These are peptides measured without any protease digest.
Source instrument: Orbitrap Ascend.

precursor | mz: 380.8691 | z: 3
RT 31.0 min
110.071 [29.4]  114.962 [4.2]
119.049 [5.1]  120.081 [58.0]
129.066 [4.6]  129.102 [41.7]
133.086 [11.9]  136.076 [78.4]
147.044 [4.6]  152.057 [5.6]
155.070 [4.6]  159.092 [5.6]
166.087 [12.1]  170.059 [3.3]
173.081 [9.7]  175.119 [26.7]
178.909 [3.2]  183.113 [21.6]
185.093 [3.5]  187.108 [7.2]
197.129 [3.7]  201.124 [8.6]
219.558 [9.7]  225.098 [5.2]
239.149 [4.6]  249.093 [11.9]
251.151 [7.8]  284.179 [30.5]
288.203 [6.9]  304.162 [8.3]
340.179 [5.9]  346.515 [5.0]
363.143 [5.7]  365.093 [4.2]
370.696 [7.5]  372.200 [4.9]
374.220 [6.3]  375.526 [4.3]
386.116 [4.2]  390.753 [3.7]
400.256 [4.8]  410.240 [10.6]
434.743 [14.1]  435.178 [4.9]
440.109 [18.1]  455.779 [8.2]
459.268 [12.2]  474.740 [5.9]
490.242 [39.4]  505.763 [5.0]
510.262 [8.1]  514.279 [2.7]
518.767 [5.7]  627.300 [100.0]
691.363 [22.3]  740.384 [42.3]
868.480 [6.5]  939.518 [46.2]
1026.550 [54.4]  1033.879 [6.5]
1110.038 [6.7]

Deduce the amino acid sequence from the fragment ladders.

Precursor m/z = 380.8691, charge = 3+, neutral mass = 1139.585 Da.

y ladder (C-terminus first), start = water + proton (19.018):
y1 175.119: +156.101 = R
y2 304.162: +129.043 = E
y3 490.242: +186.080 = W
y4 627.300: +137.058 = H
y5 740.384: +113.084 = L/I
y6 868.480: +128.096 = K
y7 939.518: +71.038 = A
y8 1026.550: +87.032 = S
Last y -> MH+ (whole peptide): 114.04 = N

NSAKLHWER matches; calculated mass 1139.584 Da. The steps do not tell L from I, so the letters chosen there are not shown by the ladders.

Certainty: 99%
Labelled peaks: 175.12 is y1 | 304.16 is y2 | 490.24 is y3 | 627.30 is y4 | 740.38 is y5 | 370.70 is y5 2+ | 868.48 is y6 | 434.74 is y6 2+ | 939.52 is y7 | 1026.55 is y8 | 474.74 is b8-H2O 2+ | 251.15 is LH internal | 400.26 is SAKL internal | 110.07 is imm(H) | 159.09 is imm(W)